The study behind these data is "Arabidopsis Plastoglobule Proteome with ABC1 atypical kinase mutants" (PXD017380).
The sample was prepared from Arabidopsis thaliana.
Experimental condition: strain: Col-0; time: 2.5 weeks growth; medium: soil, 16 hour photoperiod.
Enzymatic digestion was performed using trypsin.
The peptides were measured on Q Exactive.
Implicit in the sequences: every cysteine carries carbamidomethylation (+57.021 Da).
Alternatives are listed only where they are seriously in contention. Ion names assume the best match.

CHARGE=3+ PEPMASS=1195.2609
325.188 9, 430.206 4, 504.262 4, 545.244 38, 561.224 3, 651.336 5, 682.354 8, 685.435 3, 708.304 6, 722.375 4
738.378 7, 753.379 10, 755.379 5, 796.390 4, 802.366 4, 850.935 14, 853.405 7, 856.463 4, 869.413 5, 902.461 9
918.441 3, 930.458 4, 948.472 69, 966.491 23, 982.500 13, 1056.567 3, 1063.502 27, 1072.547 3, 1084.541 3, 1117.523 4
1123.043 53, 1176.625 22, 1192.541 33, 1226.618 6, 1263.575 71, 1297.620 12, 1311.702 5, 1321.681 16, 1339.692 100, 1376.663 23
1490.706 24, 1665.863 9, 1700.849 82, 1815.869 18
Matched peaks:
m/z 325.188: PLN internal
m/z 430.206: PGGAF internal
m/z 651.336: y5
m/z 722.375: y6
m/z 738.378: b9
m/z 930.458: y8-H2O
m/z 948.472: y8
m/z 966.491: b11
m/z 1063.502: y9
m/z 1123.043: y21 2+
m/z 1176.625: b13
m/z 1192.541: y10
m/z 1263.575: y11
m/z 1311.702: a14
m/z 1321.681: b14-H2O
m/z 1339.692: b14
m/z 1376.663: y12
m/z 1490.706: y13
m/z 1700.849: y15
m/z 1815.869: y16
Shortlist: {"IGGGPLGEGLDPLYPGGAFDPLNLAEDPEAFS(+27.99)ELK": "uncertain"}
Measured neutral mass: 3582.761 Da